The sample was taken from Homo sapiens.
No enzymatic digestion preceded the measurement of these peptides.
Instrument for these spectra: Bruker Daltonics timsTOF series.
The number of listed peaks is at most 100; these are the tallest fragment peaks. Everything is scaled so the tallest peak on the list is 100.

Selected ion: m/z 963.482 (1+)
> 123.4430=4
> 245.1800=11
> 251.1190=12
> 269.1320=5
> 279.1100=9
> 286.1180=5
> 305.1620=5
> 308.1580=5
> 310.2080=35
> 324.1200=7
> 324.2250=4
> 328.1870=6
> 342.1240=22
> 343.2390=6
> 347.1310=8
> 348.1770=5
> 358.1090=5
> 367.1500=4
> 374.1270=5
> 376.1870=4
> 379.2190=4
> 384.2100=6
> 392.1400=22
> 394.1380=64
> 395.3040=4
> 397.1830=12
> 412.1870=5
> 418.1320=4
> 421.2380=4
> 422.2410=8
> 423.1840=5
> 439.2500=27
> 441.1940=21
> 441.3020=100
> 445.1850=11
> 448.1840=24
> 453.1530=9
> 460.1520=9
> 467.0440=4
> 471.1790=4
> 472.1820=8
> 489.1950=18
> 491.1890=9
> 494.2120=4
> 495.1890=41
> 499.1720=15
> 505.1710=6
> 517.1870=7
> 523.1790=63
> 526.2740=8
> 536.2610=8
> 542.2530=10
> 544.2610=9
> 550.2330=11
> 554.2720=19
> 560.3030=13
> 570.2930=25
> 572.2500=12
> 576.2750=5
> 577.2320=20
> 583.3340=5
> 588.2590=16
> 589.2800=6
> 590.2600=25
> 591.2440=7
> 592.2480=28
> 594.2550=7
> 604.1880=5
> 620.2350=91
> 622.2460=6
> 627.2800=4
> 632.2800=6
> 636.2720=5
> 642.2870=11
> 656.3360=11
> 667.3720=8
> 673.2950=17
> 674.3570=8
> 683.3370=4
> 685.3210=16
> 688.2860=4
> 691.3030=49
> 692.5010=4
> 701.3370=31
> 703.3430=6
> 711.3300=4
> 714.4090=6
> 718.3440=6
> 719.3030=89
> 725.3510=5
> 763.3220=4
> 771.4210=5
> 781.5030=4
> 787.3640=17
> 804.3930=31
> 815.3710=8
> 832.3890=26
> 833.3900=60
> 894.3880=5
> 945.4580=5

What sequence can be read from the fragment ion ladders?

Neutral mass 962.475 Da (precursor m/z 963.482, 1+).

Series: b; read from: N-terminus; start: a proton (1.007):
b2 279.1100: +278.1027 = perhaps D + Y, or F + M (order unknown)
b3 394.1380: +115.0280 = D
b4 523.1790: +129.0410 = E
b5 620.2350: +97.0560 = P
b6 719.3030: +99.0680 = V
b7 832.3890: +113.0860 = L/I
Step from the final b ion to the whole peptide (MH+ - H2O): 113.08 = L/I

From these steps alone: (278.1027 Da)DEPVLL. Leu and Ile weigh the same, so both are written L.

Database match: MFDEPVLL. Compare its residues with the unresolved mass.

- MF: calculated 278.109, observed 278.1027
The peptide's calculated mass is 962.478 Da.

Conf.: 99%
Fragment assignments: 245.1800 -> y2 +LL; 441.3020 -> y4 +PV; 279.1100 -> b2 +MF; 394.1380 -> b3 +D; 523.1790 -> b4 +E; 620.2350 -> b5 +P; 719.3030 -> b6 +V; 832.3890 -> b7 +L; 667.3720 -> y6-H2O; 505.1710 -> b4-H2O; 251.1190 -> a2; 495.1890 -> a4; 691.3030 -> a6; 804.3930 -> a7; 945.4580 -> prec-H2O; 310.2080 -> int(PVL); 324.1200 -> int(DEP-H2O); 342.1240 -> int(DEP); 374.1270 -> int(FDE-H2O); 392.1400 -> int(FDE); 439.2500 -> int(EPVL); 441.1940 -> int(DEPV); 489.1950 -> int(FDEP)